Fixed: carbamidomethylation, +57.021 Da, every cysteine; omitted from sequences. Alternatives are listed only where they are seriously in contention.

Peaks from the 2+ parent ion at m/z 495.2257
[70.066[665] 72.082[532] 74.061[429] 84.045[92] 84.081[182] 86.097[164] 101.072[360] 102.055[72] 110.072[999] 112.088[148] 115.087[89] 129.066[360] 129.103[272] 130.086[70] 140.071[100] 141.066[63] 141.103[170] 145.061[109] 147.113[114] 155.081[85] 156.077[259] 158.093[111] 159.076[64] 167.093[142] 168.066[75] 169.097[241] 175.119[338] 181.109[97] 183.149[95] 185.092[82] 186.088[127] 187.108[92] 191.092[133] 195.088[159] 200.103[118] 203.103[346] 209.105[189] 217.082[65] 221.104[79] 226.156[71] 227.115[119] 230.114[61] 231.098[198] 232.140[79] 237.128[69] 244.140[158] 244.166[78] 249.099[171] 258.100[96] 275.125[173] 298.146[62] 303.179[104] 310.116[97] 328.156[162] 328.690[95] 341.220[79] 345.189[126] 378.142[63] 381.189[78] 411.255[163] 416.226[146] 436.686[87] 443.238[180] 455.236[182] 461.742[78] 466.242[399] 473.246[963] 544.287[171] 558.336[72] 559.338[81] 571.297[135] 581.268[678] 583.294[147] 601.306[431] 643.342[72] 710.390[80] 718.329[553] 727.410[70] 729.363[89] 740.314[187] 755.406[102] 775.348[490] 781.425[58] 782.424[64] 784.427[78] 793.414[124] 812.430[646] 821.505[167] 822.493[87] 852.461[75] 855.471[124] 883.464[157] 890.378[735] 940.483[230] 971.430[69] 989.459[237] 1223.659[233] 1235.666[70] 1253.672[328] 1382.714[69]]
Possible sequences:
  VDGHDYAGR, 99%
Mass error: +0.6 ppm | Intensity explained: 28% | Bond coverage: 8 of 8 | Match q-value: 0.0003 | Protein match: UDP-N-acetylmuramoyl-tripeptide--D-alanyl-D-alanine ligase (murF1, A0ABY3Z9R9) | Residues: 52-60 | Taxon: Streptomyces rimosus | Precursor neutral mass: 988.437 Da | Order not fixed by the main ion series: none
Peaks accounted for:
y1	175.119
y2	232.140
y3	303.179
y4	466.242
y5	581.268
y6	718.329
y7	775.348
y8	890.378
y1-NH3	158.093
y8-H2O++	436.686
a2	187.108
int(DGH)	310.116
immonium V	72.082
immonium H	110.072
immonium R-NH3	112.088

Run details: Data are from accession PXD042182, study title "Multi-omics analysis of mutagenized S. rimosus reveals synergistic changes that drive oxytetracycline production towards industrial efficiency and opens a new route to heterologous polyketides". Origin (species): Streptomyces rimosus subsp. rimosus. The sample: material: cells. Proteins were cut into peptides with trypsin. Instrument = Q Exactive HF. The software merged each recognised isotope cluster into one peak at charge 1.